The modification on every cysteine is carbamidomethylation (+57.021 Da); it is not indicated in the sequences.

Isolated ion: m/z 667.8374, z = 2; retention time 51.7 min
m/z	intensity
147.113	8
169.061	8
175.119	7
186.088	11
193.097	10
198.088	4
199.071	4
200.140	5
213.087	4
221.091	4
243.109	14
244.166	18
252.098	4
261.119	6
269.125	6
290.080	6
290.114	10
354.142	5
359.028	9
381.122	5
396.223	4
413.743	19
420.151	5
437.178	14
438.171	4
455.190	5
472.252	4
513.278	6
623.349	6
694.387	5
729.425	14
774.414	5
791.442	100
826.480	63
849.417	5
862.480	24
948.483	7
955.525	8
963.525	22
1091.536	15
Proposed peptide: EGGQTAPASTRLF (prob. 0.90)
PTMs: none; Molecular formula: C57H91N17O20; Calculated mass: 1333.6626 Da; Bonds covered: 5 of 12; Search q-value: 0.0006; Termini: one end was not made by the enzyme; Order not shown by the fragments: E1-Q4, S9-F13
Peak identities:
147.113	8	unknown
169.061	8	b2-H2O+
175.119	7	unknown
186.088	11	unknown
193.097	10	unknown
198.088	4	unknown
199.071	4	unknown
200.140	5	unknown
213.087	4	unknown
221.091	4	unknown
243.109	14	internal GGQ
244.166	18	unknown
252.098	4	unknown
261.119	6	unknown
269.125	6	unknown
290.080	6	unknown
290.114	10	unknown
354.142	5	b4-H2O+
359.028	9	unknown
381.122	5	unknown
396.223	4	y7++
413.743	19	unknown
420.151	5	unknown
437.178	14	unknown
438.171	4	unknown
455.190	5	b5-H2O+
472.252	4	unknown
513.278	6	internal PASTR
623.349	6	y5+
694.387	5	y6+
729.425	14	unknown
774.414	5	y7-NH3+
791.442	100	y7+
826.480	63	unknown
849.417	5	unknown
862.480	24	y8+
948.483	7	unknown
955.525	8	unknown
963.525	22	y9+
1091.536	15	unknown

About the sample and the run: The sample was obtained from Equus caballus. Proteins were digested with trypsin. The fragments were produced by HCD.